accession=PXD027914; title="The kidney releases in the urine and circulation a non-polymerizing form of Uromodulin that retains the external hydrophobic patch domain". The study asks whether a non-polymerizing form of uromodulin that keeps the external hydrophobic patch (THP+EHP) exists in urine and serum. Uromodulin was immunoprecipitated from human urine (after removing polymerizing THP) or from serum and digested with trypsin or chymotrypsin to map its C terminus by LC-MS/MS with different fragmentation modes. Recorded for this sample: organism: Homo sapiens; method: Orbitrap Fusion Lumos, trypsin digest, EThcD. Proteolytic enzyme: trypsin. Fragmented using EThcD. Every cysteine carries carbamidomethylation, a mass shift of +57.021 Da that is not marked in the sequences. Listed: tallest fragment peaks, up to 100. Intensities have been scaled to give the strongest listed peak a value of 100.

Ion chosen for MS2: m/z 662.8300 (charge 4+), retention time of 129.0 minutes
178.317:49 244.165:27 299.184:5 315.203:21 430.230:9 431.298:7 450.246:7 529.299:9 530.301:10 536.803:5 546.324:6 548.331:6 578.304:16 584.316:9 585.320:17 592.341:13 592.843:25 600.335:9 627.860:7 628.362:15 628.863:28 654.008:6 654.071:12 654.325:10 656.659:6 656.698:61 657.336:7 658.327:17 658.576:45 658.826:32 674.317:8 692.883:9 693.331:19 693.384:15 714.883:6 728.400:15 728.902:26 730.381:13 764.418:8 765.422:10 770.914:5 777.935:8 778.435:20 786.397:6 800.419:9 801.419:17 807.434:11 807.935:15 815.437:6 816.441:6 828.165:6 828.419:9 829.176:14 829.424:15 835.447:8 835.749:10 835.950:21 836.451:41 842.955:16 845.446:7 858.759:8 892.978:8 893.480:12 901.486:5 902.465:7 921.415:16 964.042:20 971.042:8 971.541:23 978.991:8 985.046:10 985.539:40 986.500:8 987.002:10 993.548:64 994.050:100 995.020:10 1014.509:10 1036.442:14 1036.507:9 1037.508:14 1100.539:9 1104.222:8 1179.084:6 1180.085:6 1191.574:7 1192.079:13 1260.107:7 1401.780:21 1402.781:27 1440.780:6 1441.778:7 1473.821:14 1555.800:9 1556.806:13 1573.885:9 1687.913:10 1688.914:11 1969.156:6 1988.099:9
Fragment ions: y14++ (815.437), y17++ +NND (987.002), z7 (902.465), z14++ (807.434), z17++ +NND (978.991), z18++ +D (1036.507), z19++ +Q (1100.539), c3 +EFR (450.246), c4 +Q (578.304), c5 +D (693.331), c7 +NN (921.415), c8 +D (1036.442), c11++ +TPL (674.317), c20++ (1191.574), prec-NH3++++ (658.576), prec-NH3++++ isotope (658.826), z14++ isotope (807.935), c20++ isotope (1192.079)
Putative peptide: EFRQDNNDTPLVLMGYFNPIHK
Match confidence: 90%
Other contenders: nothing close
Mods: none
Formula: C119H178N32O35S
Monoisotopic mass: 2647.2853 Da
Error: +2.1 ppm
Explained intensity: 17%
Bonds covered: 8 of 21
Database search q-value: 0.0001
Residues the ladder does not order: E1-R3, T9-L11, V12-G15, Y16-I20, H21-K22
Likely interfering peptide: AITKDQLIADLAEAVDAPK/3 at m/z 661.37, with y2 (244.165), y3 (315.203), y4 (430.230), b5 (529.299), y6 (600.335), y8 (800.419)